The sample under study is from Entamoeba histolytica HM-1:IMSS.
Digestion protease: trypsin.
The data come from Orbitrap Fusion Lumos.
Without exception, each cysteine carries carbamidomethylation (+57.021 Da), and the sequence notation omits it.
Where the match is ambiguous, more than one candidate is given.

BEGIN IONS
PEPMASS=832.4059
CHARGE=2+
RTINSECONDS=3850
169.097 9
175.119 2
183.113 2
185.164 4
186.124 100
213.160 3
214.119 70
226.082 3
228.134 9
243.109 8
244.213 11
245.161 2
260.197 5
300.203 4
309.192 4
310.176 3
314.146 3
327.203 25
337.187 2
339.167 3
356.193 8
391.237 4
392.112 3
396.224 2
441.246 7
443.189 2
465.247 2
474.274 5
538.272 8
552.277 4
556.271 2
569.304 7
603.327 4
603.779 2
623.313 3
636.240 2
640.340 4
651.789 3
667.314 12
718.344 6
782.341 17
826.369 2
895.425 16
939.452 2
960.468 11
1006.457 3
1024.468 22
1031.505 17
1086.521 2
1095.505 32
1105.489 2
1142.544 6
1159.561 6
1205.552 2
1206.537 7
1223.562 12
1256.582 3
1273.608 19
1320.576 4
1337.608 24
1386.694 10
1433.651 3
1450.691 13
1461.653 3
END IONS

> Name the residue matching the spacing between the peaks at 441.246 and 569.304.
The spacing of 128.058 matches glutamine (Q), whose residue mass is 128.059.

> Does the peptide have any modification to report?
Yes, the peptide carries oxidation on M11.

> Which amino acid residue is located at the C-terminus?
Lysine (K).

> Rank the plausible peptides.
  NVLNQAELDEM(+15.99)MIK, 0.90
  NVLNQAELDEMM(+15.99)IK, 0.10
Too few site-determining ions to place the modification firmly.

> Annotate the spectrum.
185.164 internal VL-CO, 186.124 a2, 213.160 internal VL, 214.119 b2, 228.134 internal LN, 243.109 internal NQ, 260.197 y2, 309.192 b3-H2O, 310.176 b3-NH3, 314.146 internal NQA, 327.203 b3, 356.193 internal LNQ, 391.237 y3, 392.112 internal DEM(+15.99), 441.246 b4, 443.189 internal NQAE, 474.274 y4-CH4SO, 538.272 y4, 552.277 b5-NH3, 569.304 b5, 623.313 b6-NH3, 640.340 b6, 667.314 y5, 718.344 y6-CH4SO, 782.341 y6, 895.425 y7, 960.468 y8-CH4SO, 1006.457 y8-H2O, 1024.468 y8, 1031.505 y9-CH4SO, 1095.505 y9, 1159.561 y10-CH4SO, 1205.552 y10-H2O, 1206.537 y10-NH3, 1223.562 y10, 1273.608 y11-CH4SO, 1320.576 y11-NH3, 1337.608 y11, 1386.694 y12-CH4SO, 1450.691 y12

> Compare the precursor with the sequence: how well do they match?
Calculated m/z: 832.4051; error: +0.9 ppm.

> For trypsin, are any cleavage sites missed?
No missed sites.